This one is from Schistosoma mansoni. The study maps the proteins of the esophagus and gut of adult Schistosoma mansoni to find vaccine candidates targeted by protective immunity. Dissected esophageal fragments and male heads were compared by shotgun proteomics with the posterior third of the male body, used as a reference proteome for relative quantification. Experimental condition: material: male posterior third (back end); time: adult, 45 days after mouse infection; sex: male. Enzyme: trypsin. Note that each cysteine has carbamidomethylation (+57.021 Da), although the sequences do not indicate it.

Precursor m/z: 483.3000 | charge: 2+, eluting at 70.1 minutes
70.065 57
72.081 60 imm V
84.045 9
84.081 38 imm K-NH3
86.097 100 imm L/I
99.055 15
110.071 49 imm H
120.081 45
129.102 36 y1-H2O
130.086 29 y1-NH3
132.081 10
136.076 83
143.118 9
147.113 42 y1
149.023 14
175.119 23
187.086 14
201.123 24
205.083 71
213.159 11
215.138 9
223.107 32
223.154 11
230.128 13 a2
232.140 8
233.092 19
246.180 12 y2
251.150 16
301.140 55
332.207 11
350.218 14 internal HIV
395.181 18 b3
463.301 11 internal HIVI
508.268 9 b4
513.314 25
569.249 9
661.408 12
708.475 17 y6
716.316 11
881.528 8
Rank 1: AWHIVIVK
Match confidence: 99%
Theoretical neutral mass: 964.5858 Da
Matched intensity: 42%
Backbone bonds with an ion: 5 of 7
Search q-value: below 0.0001
Protein match: Sm 20.8 (Sm 20.8, P91804)
Protein's organism: Schistosoma mansoni
Precursor neutral mass: 964.585 Da
Residues the ladder does not order: A1-W2, V5-I6